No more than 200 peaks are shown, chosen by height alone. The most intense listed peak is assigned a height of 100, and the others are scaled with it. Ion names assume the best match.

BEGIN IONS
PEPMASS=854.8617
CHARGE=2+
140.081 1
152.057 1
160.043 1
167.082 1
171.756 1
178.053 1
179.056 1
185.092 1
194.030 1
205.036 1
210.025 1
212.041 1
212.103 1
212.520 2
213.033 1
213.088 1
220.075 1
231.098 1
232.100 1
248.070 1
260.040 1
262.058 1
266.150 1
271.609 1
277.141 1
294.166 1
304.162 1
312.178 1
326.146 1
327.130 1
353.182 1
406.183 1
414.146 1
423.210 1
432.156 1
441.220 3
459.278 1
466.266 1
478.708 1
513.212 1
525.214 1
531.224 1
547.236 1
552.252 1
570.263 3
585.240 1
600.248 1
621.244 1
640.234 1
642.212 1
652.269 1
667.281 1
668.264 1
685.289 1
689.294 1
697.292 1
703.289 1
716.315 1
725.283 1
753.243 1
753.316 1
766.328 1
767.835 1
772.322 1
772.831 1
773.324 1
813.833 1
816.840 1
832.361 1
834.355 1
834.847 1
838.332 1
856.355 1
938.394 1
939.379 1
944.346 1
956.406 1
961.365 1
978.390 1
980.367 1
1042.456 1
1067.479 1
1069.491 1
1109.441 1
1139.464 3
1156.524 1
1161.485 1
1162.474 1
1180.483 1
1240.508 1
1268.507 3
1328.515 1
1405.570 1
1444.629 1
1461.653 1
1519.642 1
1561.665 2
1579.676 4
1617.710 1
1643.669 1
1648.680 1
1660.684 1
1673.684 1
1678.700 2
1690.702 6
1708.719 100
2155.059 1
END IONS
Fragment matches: 1708.719 [parent], 1139.464 [b11], 441.220 [y3], 570.263 [y4], 1268.507 [b12], 1561.665 [b14], 1461.653 [y13], 1444.629 [y13-NH3], 248.070 [b2], 961.365 [y8-NH3], 552.252 [y4-H2O], 1240.508 [a12], 304.162 [y2], 978.390 [y8], 1161.485 [y10-NH3], 423.210 [y3-H2O], 1405.570 [b13], 513.212 [b5-H2O], 220.075 [a2], 531.224 [b5], 414.146 [b4-H2O], 703.289 [b13^2], 600.248 [b6-H2O], 432.156 [b4]
Putative peptide: SC(+57.02)PSVSIPSSDEHRE + a sodium ion in place of a proton (+21.982 Da) (site open)
Match confidence: 40%
Alternative assignments: another sequence or form, probability 60%
Measured neutral mass: 1707.709 Da

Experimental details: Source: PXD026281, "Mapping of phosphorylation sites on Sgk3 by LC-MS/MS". The specimen is from Homo sapiens. Experimental condition: strain: Sf9 insect cells (expression host); material: purified recombinant Sgk3 protein; extract: GluC digest. The protease used was Glu-C. Instrument for these spectra: Q Exactive. Peaks come from MaxQuant's processed lists, in which most multiply charged fragments are given as 1+.